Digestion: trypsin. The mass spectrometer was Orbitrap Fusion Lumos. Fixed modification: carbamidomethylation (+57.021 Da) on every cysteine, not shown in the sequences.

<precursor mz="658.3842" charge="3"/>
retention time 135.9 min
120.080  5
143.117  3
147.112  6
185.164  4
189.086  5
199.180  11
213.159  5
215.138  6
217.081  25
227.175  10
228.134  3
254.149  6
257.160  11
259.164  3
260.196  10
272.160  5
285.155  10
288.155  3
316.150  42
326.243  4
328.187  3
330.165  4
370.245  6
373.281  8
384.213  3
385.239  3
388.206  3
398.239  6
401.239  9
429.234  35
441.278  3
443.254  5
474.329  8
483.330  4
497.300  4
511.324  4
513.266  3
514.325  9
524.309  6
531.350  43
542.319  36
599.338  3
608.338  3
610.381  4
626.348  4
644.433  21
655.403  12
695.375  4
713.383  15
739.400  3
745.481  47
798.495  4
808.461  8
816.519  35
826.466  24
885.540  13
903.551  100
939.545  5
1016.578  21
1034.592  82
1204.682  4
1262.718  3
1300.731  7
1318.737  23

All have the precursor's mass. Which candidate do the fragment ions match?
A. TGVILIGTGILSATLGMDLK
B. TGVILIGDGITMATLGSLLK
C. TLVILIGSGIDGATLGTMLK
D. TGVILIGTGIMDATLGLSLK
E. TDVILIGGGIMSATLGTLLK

Result: E, TDVILIGGGIMSATLGTLLK.

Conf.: firm
Peak assignments: y1 at 147.112 | internal VI-CO at 185.164 | a2 at 189.086 | internal IL-CO at 199.180 | internal VI at 213.159 | internal TL at 215.138 | b2 at 217.081 | internal IL at 227.175 | internal IGG at 228.134 | internal TLG-H2O at 254.149 | y2 at 260.196 | internal TLG at 272.160 | internal IGGG at 285.155 | a3 at 288.155 | b3 at 316.150 | internal VIL at 326.243 | internal DVI at 328.187 | y3 at 373.281 | a4 at 401.239 | b4 at 429.234 | y4 at 474.329 | y5-NH3 at 514.325 | b5-H2O at 524.309 | y5 at 531.350 | b5 at 542.319 | y6 at 644.433 | b6 at 655.403 | y7 at 745.481 | b9-H2O at 808.461 | y8 at 816.519 | b9 at 826.466 | y9-H2O at 885.540 | y9 at 903.551 | b10 at 939.545 | y10-H2O at 1016.578 | y10 at 1034.592 | y14-H2O at 1300.731 | y14 at 1318.737